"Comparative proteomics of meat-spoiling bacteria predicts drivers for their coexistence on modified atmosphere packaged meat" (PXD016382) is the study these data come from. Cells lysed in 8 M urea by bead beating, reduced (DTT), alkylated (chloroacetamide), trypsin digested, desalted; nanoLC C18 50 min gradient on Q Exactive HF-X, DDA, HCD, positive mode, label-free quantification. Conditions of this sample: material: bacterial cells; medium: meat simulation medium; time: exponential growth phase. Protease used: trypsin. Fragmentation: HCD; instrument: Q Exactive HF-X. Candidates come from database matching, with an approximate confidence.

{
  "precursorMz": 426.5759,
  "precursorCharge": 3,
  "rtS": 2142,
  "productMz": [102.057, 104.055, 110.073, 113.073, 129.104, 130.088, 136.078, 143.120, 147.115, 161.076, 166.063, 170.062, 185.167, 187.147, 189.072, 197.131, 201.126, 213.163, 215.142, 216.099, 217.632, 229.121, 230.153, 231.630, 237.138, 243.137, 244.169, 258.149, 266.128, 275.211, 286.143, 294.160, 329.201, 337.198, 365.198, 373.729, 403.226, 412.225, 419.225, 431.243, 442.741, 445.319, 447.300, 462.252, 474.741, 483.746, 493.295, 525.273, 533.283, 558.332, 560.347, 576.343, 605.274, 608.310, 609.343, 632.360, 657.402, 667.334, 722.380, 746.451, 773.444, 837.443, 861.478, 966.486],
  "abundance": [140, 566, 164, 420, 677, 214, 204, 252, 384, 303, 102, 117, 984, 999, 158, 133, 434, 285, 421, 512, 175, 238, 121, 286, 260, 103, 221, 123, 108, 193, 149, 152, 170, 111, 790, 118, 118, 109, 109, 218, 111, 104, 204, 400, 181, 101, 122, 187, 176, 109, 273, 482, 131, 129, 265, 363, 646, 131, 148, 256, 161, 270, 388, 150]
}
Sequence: VIVEGINM[Oxidation]MKK
Match confidence: 55%
Close rivals: VIVEGINMM[Oxidation]KK (40%)
Same sequence; the site is what is uncertain.
Taxon: Carnobacterium divergens
Ions assigned, taking the likeliest candidate: 185.167 is a2, 129.104 is y1-H2O, 104.055 is immonium M, 147.115 is y1, 213.163 is b2, 837.443 is y7, 130.088 is y1-NH3, 275.211 is y2, 474.741 is y8-H2O++, 533.283 is y9++, 773.444 is y7-CH4SO, 966.486 is y8, 286.143 is internal VEG, 102.057 is immonium E, 667.334 is y5, 419.225 is y7++, 483.746 is y8++